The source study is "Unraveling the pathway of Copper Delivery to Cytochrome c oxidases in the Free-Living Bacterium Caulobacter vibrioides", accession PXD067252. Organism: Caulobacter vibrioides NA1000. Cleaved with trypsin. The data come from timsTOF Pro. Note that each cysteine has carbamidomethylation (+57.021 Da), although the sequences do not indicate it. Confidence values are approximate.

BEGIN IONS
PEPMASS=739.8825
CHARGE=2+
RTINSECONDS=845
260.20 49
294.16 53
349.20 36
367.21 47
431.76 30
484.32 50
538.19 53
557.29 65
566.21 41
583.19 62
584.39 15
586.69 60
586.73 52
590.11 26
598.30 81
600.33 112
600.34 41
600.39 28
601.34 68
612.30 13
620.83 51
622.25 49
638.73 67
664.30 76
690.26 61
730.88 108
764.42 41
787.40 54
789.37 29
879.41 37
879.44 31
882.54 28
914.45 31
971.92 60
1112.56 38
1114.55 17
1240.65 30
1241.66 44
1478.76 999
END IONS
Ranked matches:
#1 HTKPTQADPQ(+0.98)GGIK - 0.65
Measured neutral mass: 1477.750 Da
Identified fragments:
260.20: y2
349.20: b3-H2O
367.21: b3
600.34: y6
620.83: y12++
730.88: parent-H2O++
764.42: b7
879.44: b8
914.45: y9
1112.56: y11
1240.65: y12
1241.66: y12 13C
1478.76: parent